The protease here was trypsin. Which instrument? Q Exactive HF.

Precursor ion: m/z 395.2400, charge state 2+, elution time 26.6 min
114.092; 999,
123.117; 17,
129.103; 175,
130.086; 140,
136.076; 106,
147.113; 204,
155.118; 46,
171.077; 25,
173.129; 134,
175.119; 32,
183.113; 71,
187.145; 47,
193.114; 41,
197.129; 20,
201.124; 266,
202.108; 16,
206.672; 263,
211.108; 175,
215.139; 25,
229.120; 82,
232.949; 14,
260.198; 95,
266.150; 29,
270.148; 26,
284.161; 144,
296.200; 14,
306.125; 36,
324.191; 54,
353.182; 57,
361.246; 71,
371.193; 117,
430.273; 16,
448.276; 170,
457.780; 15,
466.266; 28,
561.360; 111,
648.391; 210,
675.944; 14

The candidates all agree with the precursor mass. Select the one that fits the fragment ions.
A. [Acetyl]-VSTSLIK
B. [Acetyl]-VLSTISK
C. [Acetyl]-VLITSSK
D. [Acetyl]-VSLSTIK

The answer is D.

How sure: 0.99
Peaks accounted for: a(1)+ = 114.092 | y(1)-H2O+ = 129.103 | y(1)-NH3+ = 130.086 | y(1)+ = 147.113 | internal TI-CO = 187.145 | internal TI-H2O = 197.129 | a(2)+ = 201.124 | b(2)-H2O+ = 211.108 | internal TI = 215.139 | b(2)+ = 229.120 | y(2)+ = 260.198 | b(3)-H2O+ = 324.191 | y(3)+ = 361.246 | y(4)+ = 448.276 | y(5)+ = 561.360 | y(6)+ = 648.391